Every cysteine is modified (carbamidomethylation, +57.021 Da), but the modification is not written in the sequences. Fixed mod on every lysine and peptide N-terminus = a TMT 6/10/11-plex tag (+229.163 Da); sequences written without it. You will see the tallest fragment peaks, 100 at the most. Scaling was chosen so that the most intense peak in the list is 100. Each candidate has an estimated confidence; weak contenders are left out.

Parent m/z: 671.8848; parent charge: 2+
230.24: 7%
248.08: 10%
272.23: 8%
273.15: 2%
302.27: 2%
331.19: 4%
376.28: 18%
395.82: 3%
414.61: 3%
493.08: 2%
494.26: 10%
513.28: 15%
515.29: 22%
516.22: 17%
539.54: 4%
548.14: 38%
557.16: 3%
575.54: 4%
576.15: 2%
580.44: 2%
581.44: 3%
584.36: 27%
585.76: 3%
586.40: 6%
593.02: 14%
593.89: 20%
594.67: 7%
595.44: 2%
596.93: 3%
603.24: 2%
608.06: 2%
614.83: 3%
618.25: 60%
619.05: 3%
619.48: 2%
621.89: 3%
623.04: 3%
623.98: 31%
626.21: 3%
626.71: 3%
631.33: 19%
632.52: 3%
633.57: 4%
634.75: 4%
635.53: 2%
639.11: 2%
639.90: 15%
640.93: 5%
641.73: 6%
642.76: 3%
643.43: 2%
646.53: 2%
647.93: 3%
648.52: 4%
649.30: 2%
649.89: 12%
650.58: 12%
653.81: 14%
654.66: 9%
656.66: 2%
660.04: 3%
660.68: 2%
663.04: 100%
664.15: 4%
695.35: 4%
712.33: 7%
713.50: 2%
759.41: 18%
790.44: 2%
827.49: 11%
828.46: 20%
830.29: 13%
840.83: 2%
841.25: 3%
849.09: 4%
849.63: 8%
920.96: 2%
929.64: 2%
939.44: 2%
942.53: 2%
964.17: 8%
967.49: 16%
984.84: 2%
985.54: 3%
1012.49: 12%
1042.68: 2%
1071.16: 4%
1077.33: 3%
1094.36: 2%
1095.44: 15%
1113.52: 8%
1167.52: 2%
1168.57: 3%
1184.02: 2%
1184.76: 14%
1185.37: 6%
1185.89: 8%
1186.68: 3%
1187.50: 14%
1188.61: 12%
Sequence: TYHQAHK
Estimated confidence: firm
Modified residues: only the fixed ones | Calculated monoisotopic mass: 1341.7559 Da | Intensity explained: 32% | Backbone bonds with an ion: 6 of 6 | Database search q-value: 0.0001 | Protein match: Thymocyte nuclear protein 1 (Thyn1, Q91YJ3) | Species: Mus musculus
Fragment assignments: 331.19 -> b1 | 376.28 -> y1 | 494.26 -> b2 | 513.28 -> y2 | 584.36 -> y3 | 631.33 -> b3 | 632.52 -> b3 iso1 | 663.04 -> parent-H2O 2+ | 695.35 -> y4-NH3 | 712.33 -> y4 | 713.50 -> y4 iso1 | 759.41 -> b4 | 830.29 -> b5 | 967.49 -> b6 | 1012.49 -> y6

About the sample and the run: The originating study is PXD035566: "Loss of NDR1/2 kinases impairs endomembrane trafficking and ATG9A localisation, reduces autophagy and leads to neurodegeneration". The origin of the sample is Mus musculus. Recorded for this sample: strain: C57BL/6J background; material: hippocampus; time: postnatal day 20; extract: total proteome (phospho-enrichment flow-through), high-pH reversed-phase fraction; tmt mix: 5 control and 5 Ndr1/2 double knockout hippocampi; fraction: high-pH fraction 4. The proteins underwent trypsin digestion. Instrument: Orbitrap Eclipse; fragmentation: CID. MS2 resolution: low (0.5 m/z tolerance).